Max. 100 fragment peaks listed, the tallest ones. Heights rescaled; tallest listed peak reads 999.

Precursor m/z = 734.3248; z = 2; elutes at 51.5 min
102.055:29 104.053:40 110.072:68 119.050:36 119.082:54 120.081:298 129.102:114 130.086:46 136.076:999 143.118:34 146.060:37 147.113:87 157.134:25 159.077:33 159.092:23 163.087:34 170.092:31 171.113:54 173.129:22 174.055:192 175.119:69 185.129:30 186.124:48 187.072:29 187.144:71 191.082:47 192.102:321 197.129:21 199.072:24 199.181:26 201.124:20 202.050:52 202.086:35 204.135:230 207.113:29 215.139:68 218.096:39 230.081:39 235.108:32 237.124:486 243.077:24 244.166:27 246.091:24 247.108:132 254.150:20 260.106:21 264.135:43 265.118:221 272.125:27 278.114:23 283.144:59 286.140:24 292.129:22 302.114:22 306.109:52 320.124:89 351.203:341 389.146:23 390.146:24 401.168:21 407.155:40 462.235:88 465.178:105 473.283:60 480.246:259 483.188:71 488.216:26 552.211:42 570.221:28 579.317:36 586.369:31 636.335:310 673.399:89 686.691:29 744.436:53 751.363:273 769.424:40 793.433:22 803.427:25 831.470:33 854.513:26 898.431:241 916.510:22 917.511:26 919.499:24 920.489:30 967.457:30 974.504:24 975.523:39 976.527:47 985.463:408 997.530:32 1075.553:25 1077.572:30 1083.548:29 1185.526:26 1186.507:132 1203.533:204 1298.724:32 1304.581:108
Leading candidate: YTW[Dioxidation]SFDGVEFGK - very likely
Modifications: dioxidation on W3 | Formula: C69H90N14O22 | Calculated mass: 1466.6354 Da | Share of listed intensity explained: 69% | Bonds covered: 11 of 11 | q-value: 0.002 | Organism: Cupriavidus necator
Peak identities: 102.055 is immonium E, 120.081 is immonium F, 129.102 is y1-H2O, 130.086 is y1-NH3, 136.076 is immonium Y, 147.113 is y1, 159.092 is immonium W, 186.124 is y2-H2O, 204.135 is y2, 207.113 is SF-CO internal, 235.108 is SF internal, 237.124 is a2, 247.108 is b2-H2O, 265.118 is b2, 272.125 is DGV internal, 278.114 is W[Dioxidation]S-CO internal, 286.140 is GVE internal, 292.129 is TW[Dioxidation]-CO internal, 302.114 is TW[Dioxidation]-H2O internal, 306.109 is W[Dioxidation]S internal, 320.124 is TW[Dioxidation] internal, 351.203 is y3, 389.146 is TW[Dioxidation]S-H2O internal, 401.168 is DGVE internal, 407.155 is TW[Dioxidation]S internal, 462.235 is y4-H2O, 465.178 is b3-H2O, 480.246 is y4, 483.188 is b3, 552.211 is b4-H2O, 570.221 is b4, 579.317 is y5, 636.335 is y6, 751.363 is y7, 898.431 is y8, 967.457 is y9-H2O, 985.463 is y9, 1185.526 is y10-H2O, 1186.507 is y10-NH3, 1203.533 is y10, 1304.581 is y11

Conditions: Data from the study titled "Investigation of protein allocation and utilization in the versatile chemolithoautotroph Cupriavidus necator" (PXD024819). The sample was prepared from Cupriavidus necator H16. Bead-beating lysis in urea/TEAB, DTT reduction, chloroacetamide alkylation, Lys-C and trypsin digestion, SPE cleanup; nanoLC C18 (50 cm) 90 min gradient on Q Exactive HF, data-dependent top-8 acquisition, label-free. The sample: strain: H16 (DSM 428); genome: GCA_000009285.2; material: whole cells; setting: chemostat steady state; medium: minimal medium, ammonium limitation (fructose carbon source); dilution rate: 0.20 per hour. The digesting enzyme was trypsin. How were the spectra acquired? On Q Exactive HF, using HCD.